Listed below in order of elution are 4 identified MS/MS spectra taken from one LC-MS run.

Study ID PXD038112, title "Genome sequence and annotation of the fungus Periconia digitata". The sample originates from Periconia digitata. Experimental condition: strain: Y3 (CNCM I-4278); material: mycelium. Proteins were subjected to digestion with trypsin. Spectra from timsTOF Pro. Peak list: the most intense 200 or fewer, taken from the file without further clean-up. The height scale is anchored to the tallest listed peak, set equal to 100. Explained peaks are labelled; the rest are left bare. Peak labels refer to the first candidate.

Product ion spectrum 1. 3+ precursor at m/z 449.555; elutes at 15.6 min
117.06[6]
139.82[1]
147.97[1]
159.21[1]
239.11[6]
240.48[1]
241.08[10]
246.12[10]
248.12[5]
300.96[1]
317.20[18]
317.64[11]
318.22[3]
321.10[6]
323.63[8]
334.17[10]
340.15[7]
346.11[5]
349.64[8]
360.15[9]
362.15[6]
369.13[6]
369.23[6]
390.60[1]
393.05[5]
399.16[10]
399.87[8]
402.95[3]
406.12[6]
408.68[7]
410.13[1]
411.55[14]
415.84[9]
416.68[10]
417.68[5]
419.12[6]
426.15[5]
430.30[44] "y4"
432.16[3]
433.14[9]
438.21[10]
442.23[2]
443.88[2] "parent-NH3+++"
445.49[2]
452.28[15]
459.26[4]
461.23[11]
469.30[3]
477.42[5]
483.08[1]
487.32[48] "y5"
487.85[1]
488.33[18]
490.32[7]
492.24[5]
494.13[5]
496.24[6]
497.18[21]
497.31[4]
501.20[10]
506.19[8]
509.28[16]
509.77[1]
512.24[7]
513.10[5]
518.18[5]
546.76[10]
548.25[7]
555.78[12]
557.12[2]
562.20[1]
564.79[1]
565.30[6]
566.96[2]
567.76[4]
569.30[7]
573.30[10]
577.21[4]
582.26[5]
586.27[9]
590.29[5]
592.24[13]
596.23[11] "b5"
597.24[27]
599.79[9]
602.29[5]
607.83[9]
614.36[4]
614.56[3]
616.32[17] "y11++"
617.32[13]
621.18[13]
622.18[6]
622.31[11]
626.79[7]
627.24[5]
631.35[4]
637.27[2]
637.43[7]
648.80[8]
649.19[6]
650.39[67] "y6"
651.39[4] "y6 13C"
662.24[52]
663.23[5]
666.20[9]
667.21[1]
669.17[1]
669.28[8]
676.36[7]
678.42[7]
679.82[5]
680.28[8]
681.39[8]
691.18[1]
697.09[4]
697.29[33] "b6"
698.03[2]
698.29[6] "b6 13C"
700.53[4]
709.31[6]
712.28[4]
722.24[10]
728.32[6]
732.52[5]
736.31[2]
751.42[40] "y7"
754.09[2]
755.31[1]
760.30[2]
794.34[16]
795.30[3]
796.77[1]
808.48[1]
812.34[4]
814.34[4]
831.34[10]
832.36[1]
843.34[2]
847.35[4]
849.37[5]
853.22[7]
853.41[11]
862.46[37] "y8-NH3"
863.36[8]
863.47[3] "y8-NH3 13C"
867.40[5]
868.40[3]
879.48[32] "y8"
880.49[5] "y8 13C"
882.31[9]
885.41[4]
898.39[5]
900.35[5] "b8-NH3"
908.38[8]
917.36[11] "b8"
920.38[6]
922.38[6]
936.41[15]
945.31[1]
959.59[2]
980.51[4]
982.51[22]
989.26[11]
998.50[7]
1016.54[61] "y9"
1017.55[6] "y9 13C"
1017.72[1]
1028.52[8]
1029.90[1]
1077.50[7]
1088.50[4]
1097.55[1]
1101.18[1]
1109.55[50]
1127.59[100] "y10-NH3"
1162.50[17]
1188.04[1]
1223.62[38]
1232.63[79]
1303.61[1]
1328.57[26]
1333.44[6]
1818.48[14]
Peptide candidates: {"DSQHQTYGLGIK": "99%"}
Backbone bonds with an ion: 7 of 11
Stretches of unproven order: S2-Q3, L9-K12

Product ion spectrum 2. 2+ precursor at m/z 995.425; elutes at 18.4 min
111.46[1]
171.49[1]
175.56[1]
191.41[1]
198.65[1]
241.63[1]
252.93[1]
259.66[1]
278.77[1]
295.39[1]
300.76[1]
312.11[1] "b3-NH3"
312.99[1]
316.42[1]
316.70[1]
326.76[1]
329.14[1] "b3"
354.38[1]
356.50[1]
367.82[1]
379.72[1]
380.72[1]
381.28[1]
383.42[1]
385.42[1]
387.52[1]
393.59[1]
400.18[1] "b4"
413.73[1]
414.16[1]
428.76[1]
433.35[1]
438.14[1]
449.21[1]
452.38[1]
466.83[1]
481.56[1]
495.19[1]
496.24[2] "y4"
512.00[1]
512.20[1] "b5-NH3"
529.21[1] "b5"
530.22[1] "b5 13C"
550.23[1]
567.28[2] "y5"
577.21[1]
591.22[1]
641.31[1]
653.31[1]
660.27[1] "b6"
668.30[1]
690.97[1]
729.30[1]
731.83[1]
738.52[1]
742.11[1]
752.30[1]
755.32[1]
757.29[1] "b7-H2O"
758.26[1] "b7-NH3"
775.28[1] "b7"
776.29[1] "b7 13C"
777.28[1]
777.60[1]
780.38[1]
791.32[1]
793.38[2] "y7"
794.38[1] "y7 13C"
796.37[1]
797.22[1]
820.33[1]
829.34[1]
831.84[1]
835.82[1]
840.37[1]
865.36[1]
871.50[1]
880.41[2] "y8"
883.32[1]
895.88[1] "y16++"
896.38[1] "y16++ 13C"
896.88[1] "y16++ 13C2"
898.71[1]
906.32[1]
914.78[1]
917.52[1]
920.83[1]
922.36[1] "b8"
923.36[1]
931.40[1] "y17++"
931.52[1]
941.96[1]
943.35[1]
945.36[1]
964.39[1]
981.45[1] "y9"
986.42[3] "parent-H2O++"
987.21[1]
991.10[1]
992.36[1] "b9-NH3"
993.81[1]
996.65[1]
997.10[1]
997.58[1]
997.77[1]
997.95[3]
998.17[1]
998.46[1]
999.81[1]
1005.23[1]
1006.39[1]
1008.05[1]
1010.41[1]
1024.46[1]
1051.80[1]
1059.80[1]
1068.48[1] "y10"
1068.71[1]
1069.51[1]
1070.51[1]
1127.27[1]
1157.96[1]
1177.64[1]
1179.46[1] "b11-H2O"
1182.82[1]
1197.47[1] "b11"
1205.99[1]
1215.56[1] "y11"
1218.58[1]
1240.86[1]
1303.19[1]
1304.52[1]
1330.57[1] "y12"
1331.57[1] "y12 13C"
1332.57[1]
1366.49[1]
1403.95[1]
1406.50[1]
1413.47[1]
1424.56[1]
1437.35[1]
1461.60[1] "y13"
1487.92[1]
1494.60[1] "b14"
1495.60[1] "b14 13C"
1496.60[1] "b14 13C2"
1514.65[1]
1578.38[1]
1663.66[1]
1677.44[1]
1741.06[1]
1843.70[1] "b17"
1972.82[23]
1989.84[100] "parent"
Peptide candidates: {"QAEAEMDFSTSPEAPHDK": "90%"}
Backbone bonds with an ion: 14 of 17
Stretches of unproven order: P12-E13, P15-D17

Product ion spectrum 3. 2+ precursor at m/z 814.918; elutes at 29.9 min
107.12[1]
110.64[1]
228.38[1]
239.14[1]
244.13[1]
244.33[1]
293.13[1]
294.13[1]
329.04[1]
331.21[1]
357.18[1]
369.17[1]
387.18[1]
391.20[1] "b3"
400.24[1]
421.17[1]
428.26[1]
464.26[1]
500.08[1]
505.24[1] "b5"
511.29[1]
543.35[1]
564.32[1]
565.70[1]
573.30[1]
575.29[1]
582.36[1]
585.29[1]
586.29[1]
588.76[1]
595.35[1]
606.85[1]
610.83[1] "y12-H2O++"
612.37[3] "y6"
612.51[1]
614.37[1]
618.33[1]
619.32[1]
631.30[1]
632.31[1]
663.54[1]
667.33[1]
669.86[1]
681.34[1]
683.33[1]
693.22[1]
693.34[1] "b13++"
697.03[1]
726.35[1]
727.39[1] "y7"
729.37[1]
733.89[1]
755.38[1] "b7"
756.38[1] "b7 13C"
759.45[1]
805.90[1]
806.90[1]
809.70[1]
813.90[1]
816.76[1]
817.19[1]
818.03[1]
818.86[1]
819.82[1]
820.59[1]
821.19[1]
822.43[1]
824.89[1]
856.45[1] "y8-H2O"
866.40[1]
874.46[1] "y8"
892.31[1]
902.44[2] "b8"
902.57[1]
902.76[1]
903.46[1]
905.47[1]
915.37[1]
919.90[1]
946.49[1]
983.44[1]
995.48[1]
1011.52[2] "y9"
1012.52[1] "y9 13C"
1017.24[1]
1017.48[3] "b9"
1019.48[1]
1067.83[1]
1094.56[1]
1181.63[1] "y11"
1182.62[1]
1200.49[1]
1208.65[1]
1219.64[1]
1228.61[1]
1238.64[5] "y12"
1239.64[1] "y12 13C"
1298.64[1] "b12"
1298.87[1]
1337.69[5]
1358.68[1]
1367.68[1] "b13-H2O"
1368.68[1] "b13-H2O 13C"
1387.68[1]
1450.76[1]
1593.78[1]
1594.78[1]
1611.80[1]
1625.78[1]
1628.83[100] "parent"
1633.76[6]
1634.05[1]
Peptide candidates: {"YQVGGLHFDPIASPK": "90%"}
Backbone bonds with an ion: 9 of 14
Stretches of unproven order: Y1-V3, P10-A12, P14-K15

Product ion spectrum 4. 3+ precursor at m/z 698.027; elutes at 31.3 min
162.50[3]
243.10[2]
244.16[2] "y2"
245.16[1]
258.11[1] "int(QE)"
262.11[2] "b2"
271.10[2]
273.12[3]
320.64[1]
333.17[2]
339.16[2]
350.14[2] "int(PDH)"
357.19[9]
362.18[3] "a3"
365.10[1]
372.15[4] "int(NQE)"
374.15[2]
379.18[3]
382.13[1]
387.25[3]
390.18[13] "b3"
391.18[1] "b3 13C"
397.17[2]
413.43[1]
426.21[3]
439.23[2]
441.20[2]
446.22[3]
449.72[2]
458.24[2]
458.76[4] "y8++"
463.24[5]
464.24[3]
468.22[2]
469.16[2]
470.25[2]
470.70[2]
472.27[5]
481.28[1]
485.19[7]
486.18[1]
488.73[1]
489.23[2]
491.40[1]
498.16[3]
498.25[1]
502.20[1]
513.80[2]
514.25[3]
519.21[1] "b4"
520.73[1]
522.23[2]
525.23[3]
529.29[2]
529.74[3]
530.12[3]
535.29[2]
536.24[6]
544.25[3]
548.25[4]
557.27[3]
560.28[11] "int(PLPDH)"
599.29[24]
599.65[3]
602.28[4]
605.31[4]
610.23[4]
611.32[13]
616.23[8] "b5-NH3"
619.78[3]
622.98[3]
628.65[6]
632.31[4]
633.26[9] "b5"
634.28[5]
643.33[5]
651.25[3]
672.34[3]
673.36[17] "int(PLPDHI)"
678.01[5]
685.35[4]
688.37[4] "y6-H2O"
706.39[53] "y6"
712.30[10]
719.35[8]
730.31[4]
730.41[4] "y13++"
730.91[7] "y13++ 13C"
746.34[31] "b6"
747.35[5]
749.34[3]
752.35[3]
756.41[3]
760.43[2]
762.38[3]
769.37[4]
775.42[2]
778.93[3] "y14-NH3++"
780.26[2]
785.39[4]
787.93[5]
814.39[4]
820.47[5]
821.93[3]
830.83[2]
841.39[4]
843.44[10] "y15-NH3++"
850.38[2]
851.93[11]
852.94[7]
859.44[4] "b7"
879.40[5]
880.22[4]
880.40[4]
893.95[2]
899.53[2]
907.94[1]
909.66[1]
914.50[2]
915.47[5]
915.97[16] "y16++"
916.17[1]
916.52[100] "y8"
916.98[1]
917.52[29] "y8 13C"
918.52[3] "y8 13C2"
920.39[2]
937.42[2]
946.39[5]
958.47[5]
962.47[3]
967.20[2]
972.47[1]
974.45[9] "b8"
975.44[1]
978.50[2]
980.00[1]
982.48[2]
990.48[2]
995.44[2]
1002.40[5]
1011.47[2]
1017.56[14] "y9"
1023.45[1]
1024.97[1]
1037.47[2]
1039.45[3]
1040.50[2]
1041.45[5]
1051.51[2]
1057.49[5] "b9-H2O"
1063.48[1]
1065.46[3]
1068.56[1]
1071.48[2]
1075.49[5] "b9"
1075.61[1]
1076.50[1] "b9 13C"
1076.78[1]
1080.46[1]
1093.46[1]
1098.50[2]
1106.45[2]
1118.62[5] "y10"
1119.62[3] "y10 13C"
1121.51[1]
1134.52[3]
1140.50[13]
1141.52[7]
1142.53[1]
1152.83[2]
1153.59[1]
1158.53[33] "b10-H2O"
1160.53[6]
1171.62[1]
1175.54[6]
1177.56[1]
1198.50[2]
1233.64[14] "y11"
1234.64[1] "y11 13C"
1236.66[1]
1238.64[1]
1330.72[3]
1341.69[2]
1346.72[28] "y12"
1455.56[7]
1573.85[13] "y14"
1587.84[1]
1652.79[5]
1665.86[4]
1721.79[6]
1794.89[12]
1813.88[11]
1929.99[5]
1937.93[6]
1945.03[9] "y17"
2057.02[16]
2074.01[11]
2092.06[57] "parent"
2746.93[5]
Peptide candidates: {"FNQENLIDTTPLPDHIPK": "99%"}
Backbone bonds with an ion: 12 of 17
Stretches of unproven order: P11-L12, P13-I16, P17-K18